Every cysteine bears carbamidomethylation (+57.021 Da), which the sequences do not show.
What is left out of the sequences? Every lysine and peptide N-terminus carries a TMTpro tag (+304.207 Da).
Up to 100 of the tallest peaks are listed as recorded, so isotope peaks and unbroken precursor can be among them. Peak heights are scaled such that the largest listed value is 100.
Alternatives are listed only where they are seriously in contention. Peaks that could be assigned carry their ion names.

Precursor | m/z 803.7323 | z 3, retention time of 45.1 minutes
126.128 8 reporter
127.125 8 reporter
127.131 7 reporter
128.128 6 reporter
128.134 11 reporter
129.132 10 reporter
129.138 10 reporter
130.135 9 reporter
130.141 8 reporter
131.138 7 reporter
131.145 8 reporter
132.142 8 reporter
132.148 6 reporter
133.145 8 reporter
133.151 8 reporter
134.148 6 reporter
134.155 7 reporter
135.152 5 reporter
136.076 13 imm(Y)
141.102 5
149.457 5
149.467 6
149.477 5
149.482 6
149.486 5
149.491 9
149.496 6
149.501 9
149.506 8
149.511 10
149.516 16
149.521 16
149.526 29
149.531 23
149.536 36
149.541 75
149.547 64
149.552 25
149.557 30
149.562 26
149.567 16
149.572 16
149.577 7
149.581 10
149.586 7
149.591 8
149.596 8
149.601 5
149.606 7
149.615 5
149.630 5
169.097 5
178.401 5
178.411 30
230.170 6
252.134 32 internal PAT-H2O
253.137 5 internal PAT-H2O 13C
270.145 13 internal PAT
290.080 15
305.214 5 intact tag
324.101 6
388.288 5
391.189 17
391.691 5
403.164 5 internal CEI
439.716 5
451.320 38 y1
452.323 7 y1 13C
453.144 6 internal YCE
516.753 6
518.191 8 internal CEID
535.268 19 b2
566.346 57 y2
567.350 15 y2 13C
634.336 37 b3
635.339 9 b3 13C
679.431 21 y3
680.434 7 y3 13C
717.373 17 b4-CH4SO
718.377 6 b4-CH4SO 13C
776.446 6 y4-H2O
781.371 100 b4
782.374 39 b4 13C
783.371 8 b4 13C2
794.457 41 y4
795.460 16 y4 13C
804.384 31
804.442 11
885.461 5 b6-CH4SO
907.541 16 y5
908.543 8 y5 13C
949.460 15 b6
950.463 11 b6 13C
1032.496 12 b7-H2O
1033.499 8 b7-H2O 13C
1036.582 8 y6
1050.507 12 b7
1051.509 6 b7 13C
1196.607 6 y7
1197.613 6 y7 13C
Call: DDVM[+15.9949]PATYCEIDLDK 0.99
PTMs: oxidation on M4
Elemental formula: C91[13C]14H167N19[15N]4O36S2
Precursor error: +0.6 ppm
Cleavages seen: 12 of 14
Source protein: Transmembrane 9 superfamily member 3 (TM9SF3, Q9HD45)
Residues: 100-114
Measured neutral mass: 2408.175 Da

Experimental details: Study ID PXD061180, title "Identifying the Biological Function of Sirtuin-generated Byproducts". Origin (species): Homo sapiens. The sample: strain: HCT116; material: cell lysate; extract: soluble fraction after 48-58 °C heat gradient; multiplexed treatments: water control, O-acetyl-ADP-ribose, ADP-ribose, nicotinamide, NAD, AMP (1 mM each). Proteolysis: trypsin. How were the spectra acquired? On Orbitrap Fusion Lumos, using HCD.